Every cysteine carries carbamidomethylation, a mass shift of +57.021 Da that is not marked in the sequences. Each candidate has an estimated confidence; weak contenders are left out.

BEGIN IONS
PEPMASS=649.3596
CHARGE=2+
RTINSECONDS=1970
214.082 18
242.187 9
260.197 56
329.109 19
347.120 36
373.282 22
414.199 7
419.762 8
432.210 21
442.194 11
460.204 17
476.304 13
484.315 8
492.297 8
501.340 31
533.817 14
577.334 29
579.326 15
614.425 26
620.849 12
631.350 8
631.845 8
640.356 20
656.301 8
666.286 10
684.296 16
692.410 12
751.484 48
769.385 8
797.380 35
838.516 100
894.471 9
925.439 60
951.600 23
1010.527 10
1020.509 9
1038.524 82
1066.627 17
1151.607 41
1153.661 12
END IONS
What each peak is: 260.197 [y2 +IK], 373.282 [y3 +I], 501.340 [y4 +Q], 614.425 [y5 +I], 751.484 [y6 +H], 838.516 [y7 +S], 419.762 [y7++], 951.600 [y8 +L], 476.304 [y8++], 1066.627 [y9 +D], 533.817 [y9++], 1153.661 [y10 +S], 577.334 [y10++], 620.849 [y11++ +S], 347.120 [b4], 460.204 [b5 +L], 684.296 [b7 +SH], 797.380 [b8 +I], 925.439 [b9 +Q], 1038.524 [b10 +I], 1151.607 [b11 +I], 242.187 [y2-H2O], 484.315 [y4-NH3], 214.082 [b3-H2O], 329.109 [b4-H2O], 442.194 [b5-H2O], 666.286 [b7-H2O], 1020.509 [b10-H2O], 432.210 [a5], 656.301 [a7], 769.385 [a8], 1010.527 [a10], 640.356 [p-H2O++], 492.297 [int. HIQI]
Call: GSSDLSHIQIIK, secure, 99%
Intensity explained: 94%; Cleavages seen: 11 of 11; Neutral mass: 1296.705 Da

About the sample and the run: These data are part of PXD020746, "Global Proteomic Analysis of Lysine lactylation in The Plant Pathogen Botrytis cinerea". The sample: organism: Botrytis cinerea; strain: B05.10; material: mycelium; genotype: wild type; medium: YEPD; extract: anti-lactyllysine enriched tryptic peptides. Peptides were produced with trypsin as the protease. Acquisition details: instrument Q Exactive HF, fragmentation HCD.